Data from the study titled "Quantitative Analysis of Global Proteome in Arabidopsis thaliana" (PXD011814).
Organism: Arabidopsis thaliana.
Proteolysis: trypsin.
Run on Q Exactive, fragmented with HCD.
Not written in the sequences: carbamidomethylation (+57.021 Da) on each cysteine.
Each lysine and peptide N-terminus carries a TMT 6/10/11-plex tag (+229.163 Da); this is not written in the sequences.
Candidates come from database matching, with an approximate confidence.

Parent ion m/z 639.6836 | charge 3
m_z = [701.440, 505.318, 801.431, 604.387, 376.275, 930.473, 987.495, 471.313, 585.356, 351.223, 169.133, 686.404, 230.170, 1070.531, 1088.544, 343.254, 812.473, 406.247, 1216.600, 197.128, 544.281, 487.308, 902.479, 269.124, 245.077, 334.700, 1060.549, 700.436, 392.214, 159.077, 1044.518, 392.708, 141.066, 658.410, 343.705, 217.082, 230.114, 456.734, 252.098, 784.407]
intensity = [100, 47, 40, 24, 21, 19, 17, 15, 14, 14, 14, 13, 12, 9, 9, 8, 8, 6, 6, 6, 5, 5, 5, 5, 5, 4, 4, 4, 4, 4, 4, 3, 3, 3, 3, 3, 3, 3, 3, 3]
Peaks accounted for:
y1 +K	376.28
y2 +E	505.32
y3 +V	604.39
y4 +P	701.44
y4(2+)	351.22
b1 +L	343.25
b2 +Q	471.31
b3 +N	585.36
b4 +T	686.40
b5 +D	801.43
b6 +E	930.47
b7 +G	987.50
b8 +T	1088.54
b9 +Q	1216.60
y2-H2O	487.31
y5-NH3	812.47
y5-H2O(2+)	406.25
b5-NH3	784.41
b8-H2O	1070.53
a4	658.41
a6	902.48
a8	1060.55
int(GT-H2O)	141.07
int(GT)	159.08
int(PV-CO)	169.13
int(PV)	197.13
int(TD)	217.08
int(TQ)	230.11
int(DE)	245.08
whole tag	230.17
Suggested sequence: LQNTDEGTQPVEK (0.99)
Precursor mass error: +1.7 ppm
Intensity explained: 92%
Cleavages seen: 12 of 12
Precursor neutral mass: 1916.029 Da